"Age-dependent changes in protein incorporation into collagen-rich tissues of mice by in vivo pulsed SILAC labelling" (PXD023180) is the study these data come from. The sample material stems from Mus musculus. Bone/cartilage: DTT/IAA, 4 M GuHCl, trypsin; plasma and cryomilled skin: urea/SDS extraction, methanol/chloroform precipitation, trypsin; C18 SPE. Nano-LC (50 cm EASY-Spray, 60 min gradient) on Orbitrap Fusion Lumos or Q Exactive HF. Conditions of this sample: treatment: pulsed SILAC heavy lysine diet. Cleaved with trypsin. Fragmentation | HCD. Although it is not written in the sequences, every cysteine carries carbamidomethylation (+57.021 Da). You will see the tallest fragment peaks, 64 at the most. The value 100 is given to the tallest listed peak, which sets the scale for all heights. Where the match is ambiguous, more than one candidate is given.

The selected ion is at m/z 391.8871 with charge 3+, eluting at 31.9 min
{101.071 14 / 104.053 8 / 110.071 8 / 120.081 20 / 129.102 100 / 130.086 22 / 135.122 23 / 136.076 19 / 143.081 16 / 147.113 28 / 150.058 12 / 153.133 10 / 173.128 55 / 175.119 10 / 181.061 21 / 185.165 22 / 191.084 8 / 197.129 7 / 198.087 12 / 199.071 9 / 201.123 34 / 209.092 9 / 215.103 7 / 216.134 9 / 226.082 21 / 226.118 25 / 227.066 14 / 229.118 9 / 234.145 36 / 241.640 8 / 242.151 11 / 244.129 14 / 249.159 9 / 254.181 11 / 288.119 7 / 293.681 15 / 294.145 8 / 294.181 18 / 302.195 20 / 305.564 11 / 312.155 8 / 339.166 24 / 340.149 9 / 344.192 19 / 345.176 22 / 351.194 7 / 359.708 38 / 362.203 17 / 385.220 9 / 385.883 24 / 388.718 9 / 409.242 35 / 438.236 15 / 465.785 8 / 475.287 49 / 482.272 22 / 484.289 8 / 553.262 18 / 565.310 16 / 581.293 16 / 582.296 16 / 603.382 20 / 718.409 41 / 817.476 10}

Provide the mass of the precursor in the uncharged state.
Applying (m/z − 1.00728) × 3 yields 1172.639 Da.

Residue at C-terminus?
The residue is lysine (K).

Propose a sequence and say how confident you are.
QDLVDKLQSK
Estimated probability: 99%

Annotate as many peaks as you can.
129.10 = y1-H2O; 475.29 = y4; 718.41 = y6; 359.71 = y6²⁺; 234.15 = y2; 409.24 = y7²⁺; 201.12 = int DL-CO; 147.11 = y1; 339.17 = b3-H2O; 385.88 = p-H2O³⁺; 345.18 = y3-NH3; 130.09 = y1-NH3; 226.08 = b2-H2O; 603.38 = y5; 302.20 = y5²⁺; 344.19 = y3-H2O; 553.26 = b5-H2O; 362.20 = y3; 438.24 = b4-H2O; 293.68 = y5-NH3²⁺; 101.07 = a1; 244.13 = int DK; 227.07 = b2-NH3; 242.15 = int LQ; 817.48 = y7; 216.13 = y2-H2O; 229.12 = int DL; 340.15 = b3-NH3; 465.79 = y8²⁺; 351.19 = y6-NH3²⁺; 215.10 = int VD

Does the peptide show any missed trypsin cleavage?
1 missed: after K6.